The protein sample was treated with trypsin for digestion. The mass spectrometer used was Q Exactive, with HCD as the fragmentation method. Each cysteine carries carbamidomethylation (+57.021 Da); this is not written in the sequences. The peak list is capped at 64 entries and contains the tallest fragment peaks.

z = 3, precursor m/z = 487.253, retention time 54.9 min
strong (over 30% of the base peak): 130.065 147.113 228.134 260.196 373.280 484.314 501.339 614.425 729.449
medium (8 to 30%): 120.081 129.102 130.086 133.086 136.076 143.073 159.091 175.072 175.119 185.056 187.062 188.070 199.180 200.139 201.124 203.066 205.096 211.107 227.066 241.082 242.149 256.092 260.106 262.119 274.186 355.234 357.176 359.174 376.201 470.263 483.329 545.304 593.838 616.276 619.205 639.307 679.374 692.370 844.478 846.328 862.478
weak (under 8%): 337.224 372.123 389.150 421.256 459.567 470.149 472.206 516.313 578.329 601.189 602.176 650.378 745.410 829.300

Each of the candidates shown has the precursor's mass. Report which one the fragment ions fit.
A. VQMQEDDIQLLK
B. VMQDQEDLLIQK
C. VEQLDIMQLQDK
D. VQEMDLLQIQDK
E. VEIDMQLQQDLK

VQMQEDDIQLLK (A). Counting the matched b and y ions gives 11 for A, 6 for B, 3 for C, 3 for D and 2 for E.

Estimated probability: 99%
Matched peaks: 129.102 is y(1)-H2O, 130.086 is y(1)-NH3, 147.113 is y(1), 200.139 is a(2), 211.107 is b(2)-NH3, 228.134 is b(2), 242.149 is int IQ, 260.106 is int QM, 260.196 is y(2), 355.234 is int IQL, 357.176 is int DIQ, 359.174 is b(3), 373.280 is y(3), 389.150 is int MQE, 470.263 is int DIQL, 472.206 is int DDIQ, 483.329 is y(4)-H2O, 484.314 is y(4)-NH3, 501.339 is y(4), 614.425 is y(5), 616.276 is b(5), 729.449 is y(6), 829.300 is b(7)-NH3, 844.478 is y(7), 846.328 is b(7)